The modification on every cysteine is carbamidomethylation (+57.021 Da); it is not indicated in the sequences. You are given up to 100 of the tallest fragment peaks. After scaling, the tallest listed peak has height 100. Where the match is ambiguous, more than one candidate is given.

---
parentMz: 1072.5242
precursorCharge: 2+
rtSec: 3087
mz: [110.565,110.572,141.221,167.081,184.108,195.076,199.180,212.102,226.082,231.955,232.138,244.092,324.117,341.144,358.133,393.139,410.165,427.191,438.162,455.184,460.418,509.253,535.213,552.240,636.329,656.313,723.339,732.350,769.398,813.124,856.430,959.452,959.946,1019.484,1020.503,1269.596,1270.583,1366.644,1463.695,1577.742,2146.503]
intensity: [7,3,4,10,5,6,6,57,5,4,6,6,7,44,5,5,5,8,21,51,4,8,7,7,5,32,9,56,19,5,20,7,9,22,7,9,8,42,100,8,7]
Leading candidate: LLPNENPPSYYSIFNYGR
P(correct): 99%
Competing matches: none
Modified residues: none
Calculated mass: 2143.0375 Da
Explained intensity: 81%
From protein: Transmembrane protein 171 (TMEM171, Q8WVE6)
Location: 245-262
Stretches of unproven order: P3-E5, S9-Y10, N15-Y16, G17-R18
Fragment assignments: 232.138 y2, 509.253 y4, 656.313 y5, 769.398 y6, 856.430 y7, 1019.484 y8, 1269.596 y10, 1366.644 y11, 1463.695 y12, 732.350 y12^2, 1577.742 y13, 959.452 y16^2, 723.339 y12-H2O^2, 199.180 a2, 184.108 int(PN-CO), 212.102 int(PN), 226.082 int(NE-H2O), 244.092 int(NE), 341.144 int(PNE), 358.133 int(NEN), 455.184 int(PNEN), 552.240 int(PNENP), 959.946 y16^2 M+1

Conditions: The sample analysed here came from Homo sapiens. Method used for fragmentation: HCD.